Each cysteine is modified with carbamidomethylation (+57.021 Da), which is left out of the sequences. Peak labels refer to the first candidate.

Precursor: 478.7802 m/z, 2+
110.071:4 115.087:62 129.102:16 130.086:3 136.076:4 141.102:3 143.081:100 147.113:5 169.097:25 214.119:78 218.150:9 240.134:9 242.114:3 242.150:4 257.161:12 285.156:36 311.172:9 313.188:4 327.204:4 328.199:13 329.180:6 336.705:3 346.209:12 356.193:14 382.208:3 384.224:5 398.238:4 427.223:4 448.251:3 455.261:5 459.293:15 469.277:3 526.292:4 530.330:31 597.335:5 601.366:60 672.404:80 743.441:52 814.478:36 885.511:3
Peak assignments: 147.113: y1 +K, 218.150: y2 +A, 346.209: y3 +Q, 459.293: y4 +L, 530.330: y5 +A, 601.366: y6 +A, 672.404: y7 +A, 336.705: y7++, 743.441: y8 +A, 814.478: y9 +A, 885.511: y10 +A, 143.081: b2 +AA, 214.119: b3 +A, 285.156: b4 +A, 356.193: b5 +A, 129.102: y1-H2O, 130.086: y1-NH3, 328.199: y3-H2O, 329.180: y3-NH3, 115.087: a2, 257.161: a4, 242.150: internal LQ, 313.188: internal ALQ, 327.204: internal AAAL, 384.224: internal AALQ
First choice: AAAAAAALQAK (confidence 0.99)
Modifications: none
Precursor error: +0.8 ppm
Species: Homo sapiens
Order not fixed by the main ion series: none

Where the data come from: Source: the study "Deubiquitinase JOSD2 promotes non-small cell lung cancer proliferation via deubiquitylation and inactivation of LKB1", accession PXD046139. Sampled organism(s): Homo sapiens. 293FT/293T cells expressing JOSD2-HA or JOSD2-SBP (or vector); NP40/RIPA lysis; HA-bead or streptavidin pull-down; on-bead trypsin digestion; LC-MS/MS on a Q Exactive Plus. Sample conditions: material: cell lysate affinity pull-down. Peptides were generated by digestion with trypsin. Data were collected with HCD fragmentation on Q Exactive Plus.